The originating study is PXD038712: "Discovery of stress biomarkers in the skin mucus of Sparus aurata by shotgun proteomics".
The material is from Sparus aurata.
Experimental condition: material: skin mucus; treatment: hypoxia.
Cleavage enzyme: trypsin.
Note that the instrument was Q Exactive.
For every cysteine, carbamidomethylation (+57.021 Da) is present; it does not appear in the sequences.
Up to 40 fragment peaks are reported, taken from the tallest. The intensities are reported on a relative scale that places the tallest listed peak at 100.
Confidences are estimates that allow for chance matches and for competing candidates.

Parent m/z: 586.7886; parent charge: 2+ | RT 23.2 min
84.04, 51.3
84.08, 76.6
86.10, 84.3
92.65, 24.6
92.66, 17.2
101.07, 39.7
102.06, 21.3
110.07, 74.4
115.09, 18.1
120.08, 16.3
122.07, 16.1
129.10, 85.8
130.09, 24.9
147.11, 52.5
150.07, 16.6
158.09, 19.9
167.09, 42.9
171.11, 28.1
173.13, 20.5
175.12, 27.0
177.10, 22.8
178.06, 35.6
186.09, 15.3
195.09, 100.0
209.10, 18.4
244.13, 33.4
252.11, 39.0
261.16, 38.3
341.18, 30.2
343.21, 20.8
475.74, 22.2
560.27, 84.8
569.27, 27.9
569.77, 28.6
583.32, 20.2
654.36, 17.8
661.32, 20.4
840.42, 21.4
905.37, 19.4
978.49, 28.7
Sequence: GHGFITPSDGGK
Match probability: 99%
Calculated monoisotopic mass: 1171.5622 Da | Mass error: +0.4 ppm | Intensity explained: 57% | Bond coverage: 6 of 11 | Taxon: Sparus aurata | Residues whose order the peaks leave open: G1-H2, F4-I5, P7-D9
Peak labels:
y1: 147.11
y3: 261.16
y6: 560.27
y7: 661.32
y10: 978.49
b2: 195.09
b3: 252.11
y1-H2O: 129.10
y1-NH3: 130.09
y3-NH3: 244.13
a2: 167.09
immonium K-NH3: 84.08
immonium L/I: 86.10
immonium H: 110.07
immonium F: 120.08